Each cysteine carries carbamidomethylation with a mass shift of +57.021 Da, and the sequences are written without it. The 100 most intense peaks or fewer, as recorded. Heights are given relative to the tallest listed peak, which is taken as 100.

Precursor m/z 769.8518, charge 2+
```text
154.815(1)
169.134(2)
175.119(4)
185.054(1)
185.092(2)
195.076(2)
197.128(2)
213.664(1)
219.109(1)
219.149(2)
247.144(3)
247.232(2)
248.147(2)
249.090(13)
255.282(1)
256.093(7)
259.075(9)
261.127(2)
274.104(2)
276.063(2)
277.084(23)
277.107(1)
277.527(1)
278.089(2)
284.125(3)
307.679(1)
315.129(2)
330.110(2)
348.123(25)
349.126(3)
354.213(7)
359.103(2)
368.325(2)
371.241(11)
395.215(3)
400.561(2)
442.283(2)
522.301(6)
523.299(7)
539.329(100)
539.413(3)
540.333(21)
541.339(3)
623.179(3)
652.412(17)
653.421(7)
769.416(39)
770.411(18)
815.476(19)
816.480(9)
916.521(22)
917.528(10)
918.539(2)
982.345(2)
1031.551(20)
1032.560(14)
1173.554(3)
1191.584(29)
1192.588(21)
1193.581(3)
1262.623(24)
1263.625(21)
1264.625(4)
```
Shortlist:
#1 M(+15.99)EACDTYIPAPVR (0.99)
Mods: oxidation on M1 | Elemental formula: C65H103N17O22S2 | Theoretical neutral mass: 1537.6905 Da | Error: -0.9 ppm | Bonds covered: 10 of 12 | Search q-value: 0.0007 | Protein's organism: Bdellovibrio bacteriovorus
Interpreted peaks:
PV-CO internal: 169.13
y1: 175.12
PV internal: 197.13
a2: 249.09
b2-H2O: 259.08
CD internal: 276.06
b2: 277.08
b2+i: 278.09
b3-CH4SO: 284.13
b3-H2O: 330.11
b3: 348.12
b3+i: 349.13
y3-NH3: 354.21
y3: 371.24
y4: 442.28
y5-NH3: 522.30
y5: 539.33
y5+i: 540.33
y5+2i: 541.34
b5: 623.18
y6: 652.41
y6+i: 653.42
y7: 815.48
y7+i: 816.48
y8: 916.52
y8+i: 917.53
y8+2i: 918.54
y9: 1031.55
y9+i: 1032.56
y10: 1191.58
y10+i: 1192.59
y10+2i: 1193.58
y11: 1262.62
y11+i: 1263.63
y11+2i: 1264.63

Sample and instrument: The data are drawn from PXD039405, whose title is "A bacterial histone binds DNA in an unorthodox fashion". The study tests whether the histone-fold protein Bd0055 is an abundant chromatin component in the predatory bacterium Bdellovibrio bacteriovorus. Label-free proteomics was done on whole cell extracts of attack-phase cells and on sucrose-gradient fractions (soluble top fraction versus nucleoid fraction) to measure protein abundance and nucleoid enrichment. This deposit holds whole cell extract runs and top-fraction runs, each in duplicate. Sample conditions: organism: Bdellovibrio bacteriovorus; material: cells; extract: whole cell extract; method: Q Exactive, HCD, 120 min gradient. Digestion protease: trypsin. Ions fragmented via HCD.